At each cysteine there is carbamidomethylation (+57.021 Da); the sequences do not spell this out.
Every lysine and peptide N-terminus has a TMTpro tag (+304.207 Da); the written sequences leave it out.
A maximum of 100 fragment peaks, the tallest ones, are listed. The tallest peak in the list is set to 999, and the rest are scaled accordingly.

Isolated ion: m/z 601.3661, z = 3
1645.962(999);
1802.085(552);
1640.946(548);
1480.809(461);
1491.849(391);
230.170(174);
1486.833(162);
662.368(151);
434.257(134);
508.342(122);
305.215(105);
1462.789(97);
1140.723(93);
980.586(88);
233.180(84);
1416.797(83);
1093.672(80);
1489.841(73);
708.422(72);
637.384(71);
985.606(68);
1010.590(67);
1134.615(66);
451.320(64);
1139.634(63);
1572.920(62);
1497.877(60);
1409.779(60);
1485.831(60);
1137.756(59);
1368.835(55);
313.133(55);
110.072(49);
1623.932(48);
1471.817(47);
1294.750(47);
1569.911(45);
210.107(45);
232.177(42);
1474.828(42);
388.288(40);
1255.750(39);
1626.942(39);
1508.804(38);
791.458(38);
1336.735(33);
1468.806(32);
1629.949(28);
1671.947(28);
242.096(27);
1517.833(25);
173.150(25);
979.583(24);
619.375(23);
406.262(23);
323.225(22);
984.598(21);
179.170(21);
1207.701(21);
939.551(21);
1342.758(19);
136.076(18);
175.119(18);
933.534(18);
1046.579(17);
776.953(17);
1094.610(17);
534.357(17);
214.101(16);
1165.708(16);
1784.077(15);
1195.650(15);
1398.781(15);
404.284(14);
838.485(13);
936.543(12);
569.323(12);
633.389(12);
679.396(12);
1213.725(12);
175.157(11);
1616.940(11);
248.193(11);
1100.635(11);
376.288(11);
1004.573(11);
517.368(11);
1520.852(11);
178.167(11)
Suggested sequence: EIDKAEGK, 90%
Chemical formula: C61[13C]21H139N13[15N]6O24; Precursor mass error: -0.1 ppm; Bonds covered: 7 of 7; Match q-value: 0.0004; Order taken from the database: none
Fragment assignments:
cleaved tag: 305.215
a1: 406.262
b1: 434.257
y1: 451.320
y2: 508.342
y3-18: 619.375
y3: 637.384
b3: 662.368
y4: 708.422
y5: 1140.723
b5: 1165.708
y6: 1255.750
b6: 1294.750
y7: 1368.835
prec: 1802.085

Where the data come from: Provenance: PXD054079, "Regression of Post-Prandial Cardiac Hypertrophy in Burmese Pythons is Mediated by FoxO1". The specimen is from Python bivittatus. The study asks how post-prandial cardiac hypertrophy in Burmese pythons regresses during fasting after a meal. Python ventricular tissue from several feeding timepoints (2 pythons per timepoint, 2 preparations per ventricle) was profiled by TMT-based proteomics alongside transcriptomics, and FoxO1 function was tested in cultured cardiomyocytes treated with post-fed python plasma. The sample: material: heart ventricle tissue; mixed: pooled feeding timepoints (TMT multiplex). Protein digestion was performed with trypsin. Measured on Q Exactive HF-X. Fragment peaks have been charge-reduced to 1+ wherever their charge could be determined.